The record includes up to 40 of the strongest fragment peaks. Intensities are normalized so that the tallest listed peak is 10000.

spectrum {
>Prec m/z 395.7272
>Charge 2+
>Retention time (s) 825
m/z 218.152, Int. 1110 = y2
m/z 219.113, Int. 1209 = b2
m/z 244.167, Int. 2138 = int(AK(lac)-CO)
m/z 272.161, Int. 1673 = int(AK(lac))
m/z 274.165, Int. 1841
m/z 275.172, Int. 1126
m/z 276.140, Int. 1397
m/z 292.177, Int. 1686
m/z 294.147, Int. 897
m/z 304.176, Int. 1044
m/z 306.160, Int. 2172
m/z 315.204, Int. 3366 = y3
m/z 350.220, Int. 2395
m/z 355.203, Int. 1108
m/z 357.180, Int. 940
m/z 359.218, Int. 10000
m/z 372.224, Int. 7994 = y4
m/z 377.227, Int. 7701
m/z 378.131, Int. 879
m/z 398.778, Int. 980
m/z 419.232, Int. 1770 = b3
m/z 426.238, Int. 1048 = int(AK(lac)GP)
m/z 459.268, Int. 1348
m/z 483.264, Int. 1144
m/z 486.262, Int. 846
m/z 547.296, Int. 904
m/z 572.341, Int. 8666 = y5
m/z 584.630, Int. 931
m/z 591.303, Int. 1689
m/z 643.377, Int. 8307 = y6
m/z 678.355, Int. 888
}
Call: FAK(lac)GPAK [90%]
Mods: lactylation on K3 | Molecular formula: C37H59N9O10 | Calculated monoisotopic mass: 789.4385 Da | Precursor mass error: +1.7 ppm | Intensity explained: 47% | Bond coverage: 5 of 6 | Species: Homo sapiens | Neutral mass: 789.440 Da

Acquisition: Taxon: Homo sapiens. Experimental condition: strain: HepG2; material: cells; health: hepatoblastoma; genotype: SIRT1 knockout; extract: lysine lactylation peptide enrichment (pan anti-Kla). Peptides were generated by digestion with trypsin. How were the spectra acquired? On Q Exactive HF, using HCD.